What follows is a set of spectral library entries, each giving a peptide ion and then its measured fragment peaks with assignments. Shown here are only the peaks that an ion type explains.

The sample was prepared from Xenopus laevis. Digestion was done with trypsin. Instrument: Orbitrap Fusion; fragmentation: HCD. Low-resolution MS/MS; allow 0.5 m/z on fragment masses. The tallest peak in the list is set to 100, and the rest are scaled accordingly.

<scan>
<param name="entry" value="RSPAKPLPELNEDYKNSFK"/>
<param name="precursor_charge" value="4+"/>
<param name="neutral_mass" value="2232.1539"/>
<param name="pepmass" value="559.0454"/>
<mass>129.1 540.3 742.4 227.1 244.2 147.1 412.2 319.4 376.0 495.2 629.2 488.9 384.2 136.1 226.2 602.6 847.3 1030.3 1127.5 1257.6</mass>
<rel>100 75 74 37 29 27 27 25 25 22 21 20 19 18 16 15 13 9 8 5</rel>
<ion>"a1 or y1-H2O" "b5" "y12 2+" "b2-NH3" "b2" "y1" "b4" "b6 2+" "b7 2+" "y4" "y10 2+" "b9 2+" "a4" "imm Y" "b2-H2O" "b11 2+" "y14 2+" "y8 or y18-H2O 2+" "y9-NH3" "y10"</ion>
</scan>
Assignment confidence: very strong, 99%